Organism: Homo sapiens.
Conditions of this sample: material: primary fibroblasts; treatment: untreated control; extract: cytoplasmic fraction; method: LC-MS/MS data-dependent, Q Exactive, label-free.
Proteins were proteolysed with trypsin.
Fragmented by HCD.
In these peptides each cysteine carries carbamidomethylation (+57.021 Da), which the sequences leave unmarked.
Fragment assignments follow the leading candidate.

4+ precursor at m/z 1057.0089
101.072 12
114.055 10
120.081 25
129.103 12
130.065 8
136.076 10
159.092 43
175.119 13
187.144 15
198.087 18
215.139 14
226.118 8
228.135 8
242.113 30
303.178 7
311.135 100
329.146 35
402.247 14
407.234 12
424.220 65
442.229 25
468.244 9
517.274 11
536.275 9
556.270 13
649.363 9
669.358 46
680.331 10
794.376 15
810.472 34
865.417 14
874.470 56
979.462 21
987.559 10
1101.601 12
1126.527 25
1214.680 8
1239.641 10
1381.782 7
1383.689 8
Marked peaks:
| m/z | ion |
|---|---|
| 175.119 | y1 +R |
| 303.178 | y2 +Q |
| 402.247 | y3 +V |
| 517.274 | y4 +D |
| 680.331 | y5 +Y |
| 794.376 | y6 +N |
| 865.417 | y7 +A |
| 979.462 | y8 +N |
| 1126.527 | y9 +F |
| 215.139 | b2 +TL |
| 187.144 | a2 |
| 242.113 | int. GSP |
| 329.146 | int. SGSP |
| 101.072 | Q immonium |
| 120.081 | F immonium |
| 136.076 | Y immonium |
| 159.092 | W immonium |
Top candidate: TLMM[Oxidation]FVTVSGSPTEKETEEITSLWQGSLFNANYDVQR (about even); alternatively TLM[Oxidation]MFVTVSGSPTEKETEEITSLWQGSLFNANYDVQR (less likely)
Taxon: Homo sapiens
Neutral mass: 4224.006 Da